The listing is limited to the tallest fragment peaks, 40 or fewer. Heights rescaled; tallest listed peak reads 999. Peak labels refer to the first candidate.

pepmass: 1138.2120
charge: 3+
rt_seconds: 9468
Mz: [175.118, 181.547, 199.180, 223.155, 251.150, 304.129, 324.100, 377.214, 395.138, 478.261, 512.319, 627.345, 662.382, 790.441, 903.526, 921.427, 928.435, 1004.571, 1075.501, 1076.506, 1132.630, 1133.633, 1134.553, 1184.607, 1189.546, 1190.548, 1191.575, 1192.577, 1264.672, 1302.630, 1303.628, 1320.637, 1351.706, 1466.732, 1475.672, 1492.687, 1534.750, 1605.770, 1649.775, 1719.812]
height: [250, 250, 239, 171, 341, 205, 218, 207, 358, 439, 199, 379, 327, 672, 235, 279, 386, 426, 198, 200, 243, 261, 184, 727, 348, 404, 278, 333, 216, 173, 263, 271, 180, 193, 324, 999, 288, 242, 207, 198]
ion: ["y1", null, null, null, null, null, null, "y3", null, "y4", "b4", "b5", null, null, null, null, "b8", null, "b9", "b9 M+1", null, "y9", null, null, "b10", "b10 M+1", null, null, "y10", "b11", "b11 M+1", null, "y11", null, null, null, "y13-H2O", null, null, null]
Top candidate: RLLEDGEDFNLGDALDSSNSMQTIQK(+57.02)TTTR
Confidence: 0.35
Other possibilities: something unlisted (confidence 0.65)

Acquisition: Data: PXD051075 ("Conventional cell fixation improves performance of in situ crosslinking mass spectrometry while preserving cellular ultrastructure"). The study covers Escherichia coli and Homo sapiens. The study tests whether pre-fixing cells with 4% formaldehyde, optionally followed by Triton X-100 permeabilization, preserves cell structure and improves in situ protein labeling and crosslinking for crosslinking mass spectrometry. These runs are monovalent NHS-ester labeling experiments in A549 lung carcinoma cells, comparing live cells with formaldehyde-fixed and fixed plus permeabilized cells, to measure the percent of the proteome labeled. Recorded for this sample: strain: A549; material: cells; treatment: 4% formaldehyde fixation; dose: 1 mM labeling reagent; time: 30 min labeling; medium: Ham's F-12K with 10% FBS. Protein digestion was performed with trypsin. Acquisition details: instrument Orbitrap Eclipse, fragmentation HCD.